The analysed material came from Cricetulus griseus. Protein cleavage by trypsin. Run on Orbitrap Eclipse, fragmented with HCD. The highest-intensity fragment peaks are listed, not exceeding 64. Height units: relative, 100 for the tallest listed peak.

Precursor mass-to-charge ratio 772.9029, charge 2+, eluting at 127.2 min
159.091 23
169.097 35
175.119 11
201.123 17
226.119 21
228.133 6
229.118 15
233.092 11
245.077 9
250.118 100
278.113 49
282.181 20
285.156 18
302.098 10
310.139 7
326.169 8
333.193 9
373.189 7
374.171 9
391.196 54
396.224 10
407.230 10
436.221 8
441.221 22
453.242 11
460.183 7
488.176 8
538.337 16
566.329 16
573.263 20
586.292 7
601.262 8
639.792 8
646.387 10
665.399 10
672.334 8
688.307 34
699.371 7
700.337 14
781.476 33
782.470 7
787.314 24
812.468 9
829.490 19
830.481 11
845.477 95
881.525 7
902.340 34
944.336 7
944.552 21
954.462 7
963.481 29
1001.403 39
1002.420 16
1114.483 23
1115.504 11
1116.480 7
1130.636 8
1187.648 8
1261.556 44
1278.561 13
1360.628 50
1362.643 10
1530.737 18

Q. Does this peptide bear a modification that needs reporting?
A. Yes. What should be reported: oxidation on M11.

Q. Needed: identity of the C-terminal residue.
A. Lysine, i.e. K.

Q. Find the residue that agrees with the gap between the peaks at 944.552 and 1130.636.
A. The gap is 186.084, which matches tryptophan (W), residue mass 186.079.

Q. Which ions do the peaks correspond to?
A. imm(W) at 159.091, a2 at 201.123, b2 at 229.118, y3 at 407.230, a5 at 573.263, b5 at 601.262, a6 at 672.334, b6 at 700.337, y7 at 845.477, y8 at 944.552, y9 at 1130.636, y10 at 1187.648

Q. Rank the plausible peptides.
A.
1) LDEGWVPLDIM[+15.9949]IK: 0.99
Likely also present: NYLPAINGIVFLVDC[+57.0215]ADHER (3+, m/z 772.72): y1 at 175.119, b2 at 278.113, b3 at 391.196, y3 at 441.221, y6 at 787.314, y7 at 902.340, y10 at 1261.556, y11 at 1360.628, y13 at 1530.737